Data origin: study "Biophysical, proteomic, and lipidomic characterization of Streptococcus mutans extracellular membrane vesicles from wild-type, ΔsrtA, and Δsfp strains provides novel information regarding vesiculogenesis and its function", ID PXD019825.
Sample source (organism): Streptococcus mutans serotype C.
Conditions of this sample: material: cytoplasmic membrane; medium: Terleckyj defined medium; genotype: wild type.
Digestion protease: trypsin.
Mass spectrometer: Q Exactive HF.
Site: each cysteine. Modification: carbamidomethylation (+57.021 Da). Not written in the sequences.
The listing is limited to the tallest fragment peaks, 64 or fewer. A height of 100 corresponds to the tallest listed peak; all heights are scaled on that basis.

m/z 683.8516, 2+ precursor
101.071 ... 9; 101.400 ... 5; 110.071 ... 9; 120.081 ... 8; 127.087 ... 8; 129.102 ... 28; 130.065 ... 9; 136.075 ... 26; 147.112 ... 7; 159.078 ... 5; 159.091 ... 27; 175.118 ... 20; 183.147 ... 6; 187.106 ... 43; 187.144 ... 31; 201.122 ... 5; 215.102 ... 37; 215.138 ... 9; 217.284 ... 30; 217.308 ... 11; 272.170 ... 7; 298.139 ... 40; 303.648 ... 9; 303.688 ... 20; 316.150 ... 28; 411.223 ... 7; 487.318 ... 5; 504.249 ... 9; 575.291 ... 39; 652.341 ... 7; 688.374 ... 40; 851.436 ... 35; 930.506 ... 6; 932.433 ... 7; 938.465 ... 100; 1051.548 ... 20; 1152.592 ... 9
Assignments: imm. Q (101.071) | imm. Y (136.075) | y1+ (175.118) | a2+ (187.106) | int TL-CO (187.144) | int VT (201.122) | b2+ (215.102) | int TL (215.138) | b3-H2O+ (298.139) | b3+ (316.150) | b4-H2O+ (411.223) | y4+ (504.249) | y5+ (575.291) | y6+ (688.374) | y7+ (851.436) | y8+ (938.465) | y9+ (1051.548) | y10+ (1152.592)
Best match: DVTLSYLAQNSR - 0.99
PTMs: none
Molecular formula: C58H95N17O21
Matched intensity: 70%
Bonds covered: 8 of 11
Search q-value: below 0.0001
Protein: ATP-binding cassette domain-containing protein (IGS65_001485, A0AAX1K3F4)
Position in protein: 65-76
Protein's organism: Streptococcus mutans
Neutral mass: 1365.689 Da
Residues whose order the peaks leave open: D1-V2, Q9-S11